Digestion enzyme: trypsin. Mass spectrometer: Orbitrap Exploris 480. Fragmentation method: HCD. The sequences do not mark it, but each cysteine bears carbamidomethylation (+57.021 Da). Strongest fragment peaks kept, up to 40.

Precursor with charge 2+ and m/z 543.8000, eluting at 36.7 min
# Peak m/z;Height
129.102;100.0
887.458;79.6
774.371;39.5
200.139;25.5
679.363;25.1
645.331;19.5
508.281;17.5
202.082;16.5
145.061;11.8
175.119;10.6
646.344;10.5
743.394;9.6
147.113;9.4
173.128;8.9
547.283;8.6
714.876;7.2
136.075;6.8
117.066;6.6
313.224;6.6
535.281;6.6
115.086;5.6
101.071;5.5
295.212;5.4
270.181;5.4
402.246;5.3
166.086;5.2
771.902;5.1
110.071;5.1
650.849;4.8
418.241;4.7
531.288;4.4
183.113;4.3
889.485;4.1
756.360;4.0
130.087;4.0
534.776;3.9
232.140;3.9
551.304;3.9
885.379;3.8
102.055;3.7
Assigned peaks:
mz,ion
175.119,y(1)
402.246,y(3)
531.288,y(4)
645.331,y(5)
774.371,y(6)
887.458,y(7)
508.281,y(8)^2+
200.139,b(2)
313.224,b(3)
756.360,y(6)-H2O
183.113,b(2)-NH3
295.212,b(3)-H2O
535.281,p-NH3^2+
102.055,E immonium
Potential peptides: {"AKLENELNR": "firm"}
Precursor mass error: +2.3 ppm; Share of listed intensity explained: 45%; Backbone bonds with an ion: 7 of 8; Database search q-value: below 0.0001; Measured neutral mass: 1085.585 Da; Order taken from the database: L7-N8